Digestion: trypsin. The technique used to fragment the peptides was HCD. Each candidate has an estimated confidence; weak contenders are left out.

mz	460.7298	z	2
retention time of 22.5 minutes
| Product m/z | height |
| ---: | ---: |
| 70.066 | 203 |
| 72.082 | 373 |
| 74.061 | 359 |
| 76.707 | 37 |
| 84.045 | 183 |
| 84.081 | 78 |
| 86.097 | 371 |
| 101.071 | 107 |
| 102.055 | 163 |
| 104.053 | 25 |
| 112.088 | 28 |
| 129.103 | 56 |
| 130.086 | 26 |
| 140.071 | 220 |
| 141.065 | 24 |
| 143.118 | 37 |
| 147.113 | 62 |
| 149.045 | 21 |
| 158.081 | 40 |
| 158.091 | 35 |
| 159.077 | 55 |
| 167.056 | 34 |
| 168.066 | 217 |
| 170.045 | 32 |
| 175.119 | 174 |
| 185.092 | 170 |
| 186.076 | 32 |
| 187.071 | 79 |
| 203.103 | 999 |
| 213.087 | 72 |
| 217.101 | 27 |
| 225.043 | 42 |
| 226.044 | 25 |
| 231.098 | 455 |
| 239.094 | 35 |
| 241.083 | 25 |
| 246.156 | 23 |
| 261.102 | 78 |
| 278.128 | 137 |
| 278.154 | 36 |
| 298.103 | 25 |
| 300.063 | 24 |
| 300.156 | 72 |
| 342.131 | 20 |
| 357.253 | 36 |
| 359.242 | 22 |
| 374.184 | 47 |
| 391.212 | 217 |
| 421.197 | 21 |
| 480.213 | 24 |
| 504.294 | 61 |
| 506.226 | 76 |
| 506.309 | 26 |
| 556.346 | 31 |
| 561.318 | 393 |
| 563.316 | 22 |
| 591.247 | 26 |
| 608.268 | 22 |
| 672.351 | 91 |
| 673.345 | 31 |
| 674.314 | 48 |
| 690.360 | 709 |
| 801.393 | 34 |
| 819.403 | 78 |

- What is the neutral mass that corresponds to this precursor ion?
  919.445 Da [(m/z − 1.00728) × 2].

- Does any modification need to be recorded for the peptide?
  Nope.

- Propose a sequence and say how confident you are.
  TEEGLICR
Confidence: high

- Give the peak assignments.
  74.061 is a1 | 84.045 is Imm-E-H2O | 86.097 is Imm-L/I | 102.055 is Imm-E | 112.088 is Imm-R-NH3 | 158.091 is y1-NH3 | 159.077 is internal EG-CO | 175.119 is y1 | 187.071 is internal EG | 203.103 is a2 | 213.087 is b2-H2O | 217.101 is internal IC | 231.098 is b2 | 261.102 is y2-NH3 | 278.128 is y2 | 300.156 is internal EGL | 342.131 is b3-H2O | 374.184 is y3-NH3 | 391.212 is y3 | 504.294 is y4 | 561.318 is y5 | 672.351 is y6-H2O | 690.360 is y6 | 801.393 is y7-H2O | 819.403 is y7

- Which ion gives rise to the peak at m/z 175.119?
  m/z 175.119 represents y1, namely the last residue (R), charge 1+.